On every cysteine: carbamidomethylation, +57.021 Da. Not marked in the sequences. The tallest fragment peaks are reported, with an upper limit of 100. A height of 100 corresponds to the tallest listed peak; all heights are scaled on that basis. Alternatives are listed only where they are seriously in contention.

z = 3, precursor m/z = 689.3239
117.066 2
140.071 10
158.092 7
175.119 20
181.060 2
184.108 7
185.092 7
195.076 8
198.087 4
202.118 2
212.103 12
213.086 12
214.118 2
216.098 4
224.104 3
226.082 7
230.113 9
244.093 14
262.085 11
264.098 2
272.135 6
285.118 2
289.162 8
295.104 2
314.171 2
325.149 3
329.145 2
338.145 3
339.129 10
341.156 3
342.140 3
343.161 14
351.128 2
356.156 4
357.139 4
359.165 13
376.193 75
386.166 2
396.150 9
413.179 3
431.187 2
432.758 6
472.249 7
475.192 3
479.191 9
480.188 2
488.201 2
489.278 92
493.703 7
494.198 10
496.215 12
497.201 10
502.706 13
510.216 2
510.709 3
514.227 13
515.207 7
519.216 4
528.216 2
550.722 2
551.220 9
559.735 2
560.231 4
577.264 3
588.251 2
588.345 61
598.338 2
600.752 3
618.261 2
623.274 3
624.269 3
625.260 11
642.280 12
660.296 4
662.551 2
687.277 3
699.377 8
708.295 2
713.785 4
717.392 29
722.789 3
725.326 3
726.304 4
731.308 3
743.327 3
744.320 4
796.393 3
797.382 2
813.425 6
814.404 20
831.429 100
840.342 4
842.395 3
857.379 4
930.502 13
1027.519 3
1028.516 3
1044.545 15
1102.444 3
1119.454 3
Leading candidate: QTGSGTQTNM[Oxidation]NVNEVISNR 99%
Chemical formula: C80H136N28O34S
Theoretical neutral mass: 2064.9494 Da
Precursor mass error: +0.2 ppm
Backbone bonds with an ion: 12 of 18
Source protein: Fumarate hydratase, mitochondrial (FH, P07954)
Organism: Homo sapiens
Measured neutral mass: 2064.950 Da
Labelled peaks: 158.092: y1-NH3; 175.119: y1; 198.087: TN-H2O internal; 202.118: a2; 212.103: b2-H2O; 213.086: b2-NH3; 214.118: NV internal; 216.098: TN internal; 226.082: NE-H2O internal; 230.113: b2; 244.093: NE internal; 262.085: NM[Oxidation] internal; 272.135: y2-NH3; 289.162: y2; 325.149: VNE-H2O internal; 343.161: VNE internal; 356.156: b4-H2O; 357.139: b4-NH3; 359.165: y3-NH3; 376.193: y3; 413.179: b5-H2O; 431.187: b5; 472.249: y4-NH3; 489.278: y4; 514.227: b6-H2O; 515.207: b6-NH3; 588.345: y5; 642.280: b7-H2O; 660.296: b7; 699.377: y6-H2O; 717.392: y6; 743.327: b8-H2O; 744.320: b8-NH3; 813.425: y7-H2O; 814.404: y7-NH3; 831.429: y7; 857.379: b9-H2O; 930.502: y8; 1027.519: y9-NH3; 1028.516: y9-NH3+i; 1044.545: y9

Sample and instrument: The sample was obtained from Homo sapiens. Fragmentation | HCD.